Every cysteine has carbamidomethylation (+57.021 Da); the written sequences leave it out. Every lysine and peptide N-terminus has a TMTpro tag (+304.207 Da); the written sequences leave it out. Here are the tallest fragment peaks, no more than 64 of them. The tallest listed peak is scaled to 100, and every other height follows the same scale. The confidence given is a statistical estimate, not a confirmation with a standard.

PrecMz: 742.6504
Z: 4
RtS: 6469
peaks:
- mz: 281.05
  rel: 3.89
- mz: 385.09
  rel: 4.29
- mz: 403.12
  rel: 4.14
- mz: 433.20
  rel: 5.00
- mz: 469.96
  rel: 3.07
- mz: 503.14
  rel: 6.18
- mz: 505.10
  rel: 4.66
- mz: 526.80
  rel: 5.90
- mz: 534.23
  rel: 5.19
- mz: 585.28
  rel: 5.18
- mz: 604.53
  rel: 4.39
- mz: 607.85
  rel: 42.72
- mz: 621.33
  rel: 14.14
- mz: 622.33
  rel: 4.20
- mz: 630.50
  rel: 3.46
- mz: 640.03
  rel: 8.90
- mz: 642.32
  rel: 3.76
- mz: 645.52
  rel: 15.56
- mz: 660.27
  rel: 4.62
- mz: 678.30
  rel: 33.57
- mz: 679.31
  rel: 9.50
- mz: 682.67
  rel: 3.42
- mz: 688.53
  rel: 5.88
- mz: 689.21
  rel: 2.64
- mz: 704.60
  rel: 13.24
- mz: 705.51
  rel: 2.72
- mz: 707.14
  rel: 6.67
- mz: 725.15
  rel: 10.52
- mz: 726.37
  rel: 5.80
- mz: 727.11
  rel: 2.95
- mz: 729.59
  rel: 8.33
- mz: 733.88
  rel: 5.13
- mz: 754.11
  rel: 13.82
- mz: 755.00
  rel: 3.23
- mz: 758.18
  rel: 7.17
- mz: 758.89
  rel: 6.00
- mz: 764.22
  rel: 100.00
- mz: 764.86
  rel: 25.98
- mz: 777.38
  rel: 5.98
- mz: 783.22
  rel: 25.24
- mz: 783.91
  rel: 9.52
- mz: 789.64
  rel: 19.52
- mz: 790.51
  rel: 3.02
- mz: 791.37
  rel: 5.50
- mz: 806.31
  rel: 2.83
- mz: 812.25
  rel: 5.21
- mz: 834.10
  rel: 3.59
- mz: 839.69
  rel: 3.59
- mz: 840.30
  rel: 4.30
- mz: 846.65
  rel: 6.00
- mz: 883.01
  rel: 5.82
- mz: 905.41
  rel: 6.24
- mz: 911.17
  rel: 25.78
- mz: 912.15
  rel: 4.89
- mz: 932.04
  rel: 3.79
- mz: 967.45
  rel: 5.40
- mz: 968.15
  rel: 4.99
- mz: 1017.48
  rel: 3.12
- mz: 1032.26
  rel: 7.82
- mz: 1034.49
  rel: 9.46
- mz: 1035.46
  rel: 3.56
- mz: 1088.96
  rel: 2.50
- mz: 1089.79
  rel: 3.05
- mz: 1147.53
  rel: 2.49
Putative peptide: LKDEIAEVANEIENLGSTEER, probability 99%
Chemical formula: C114[13C]14H213N29[15N]4O46
Calculated mass: 2966.5694 Da
Precursor mass error: +1.1 ppm
Cleavages seen: 13 of 20
Protein match: Cytohesin-1 (CYTH1, Q15438)
Taxon: Homo sapiens
Measured neutral mass: 2966.572 Da
Order taken from the database: L1-A6, E19-R21
Labelled peaks: 433.20 y(3), 534.23 y(4), 621.33 y(5), 622.33 y(5) 13C, 640.03 b(6)(2+), 660.27 y(6)-18, 678.30 y(6), 679.31 y(6) 13C, 704.60 b(7)(2+), 754.11 b(8)(2+), 789.64 b(9)(2+), 791.37 y(7), 846.65 b(10)(2+), 905.41 y(8), 911.17 b(11)(2+), 1017.48 y(9)-17, 1032.26 b(13)(2+), 1034.49 y(9), 1035.46 y(9) 13C, 1147.53 y(10)

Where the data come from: The biological source of the sample is Homo sapiens. Conditions of this sample: material: retina (macular punch inferior to fovea); mixed in multiplex: post-mortem interval 12 h and 18 h, 7 donors; fraction: high pH fraction 25% acetonitrile. The protease here was trypsin. Which instrument and fragmentation? Orbitrap Eclipse and CID. Low-resolution MS/MS; allow 0.5 m/z on fragment masses.